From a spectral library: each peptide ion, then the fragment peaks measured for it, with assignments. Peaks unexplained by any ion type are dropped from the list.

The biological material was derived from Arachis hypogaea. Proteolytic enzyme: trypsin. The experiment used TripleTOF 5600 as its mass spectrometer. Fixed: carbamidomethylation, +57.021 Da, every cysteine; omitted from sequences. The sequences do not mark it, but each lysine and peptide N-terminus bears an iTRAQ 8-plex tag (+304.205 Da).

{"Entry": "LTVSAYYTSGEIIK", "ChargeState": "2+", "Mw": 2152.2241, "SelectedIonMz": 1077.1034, "mzs": [418.296,451.314,501.343,519.349,600.391,618.411,677.472,687.435,705.436,758.477,776.474,863.558,939.539,1051.611,1068.089,1102.578,1448.775], "intensities": [100,97,20,41,22,44,19,24,41,24,30,21,24,40,25,24,25], "assignment": ["b1","y1","b2-H2O","b2","b3-H2O","b3","y3","b4-H2O","b4","b5-H2O","b5","y5","b6","y7","p-H2O++","b7","y10"]}
Est. probability: 0.99